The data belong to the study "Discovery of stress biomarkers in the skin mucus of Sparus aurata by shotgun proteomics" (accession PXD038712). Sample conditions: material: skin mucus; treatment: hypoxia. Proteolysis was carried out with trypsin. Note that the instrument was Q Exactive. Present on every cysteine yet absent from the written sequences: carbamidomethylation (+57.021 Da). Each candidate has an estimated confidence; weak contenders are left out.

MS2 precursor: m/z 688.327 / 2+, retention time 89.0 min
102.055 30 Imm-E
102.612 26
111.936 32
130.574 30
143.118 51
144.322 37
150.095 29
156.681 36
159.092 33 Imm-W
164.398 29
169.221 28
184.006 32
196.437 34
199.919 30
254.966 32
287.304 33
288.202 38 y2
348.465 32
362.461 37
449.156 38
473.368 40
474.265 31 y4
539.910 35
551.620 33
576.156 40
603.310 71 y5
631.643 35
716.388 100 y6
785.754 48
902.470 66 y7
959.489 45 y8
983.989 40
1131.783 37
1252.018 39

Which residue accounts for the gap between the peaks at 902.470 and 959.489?
The step is 57.019; glycine (G) has residue mass 57.021 and matches it.

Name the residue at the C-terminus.
Arginine, R.

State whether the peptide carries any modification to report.
No.

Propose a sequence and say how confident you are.
ASEEGWLEGELR [0.99]

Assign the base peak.
The peak at m/z 716.388 belongs to y6, i.e. the last 6 residues (LEGELR), charge 1+.

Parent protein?
SH3 domain containing 21 (sh3d21, A0A671XES5), residues 31 to 42.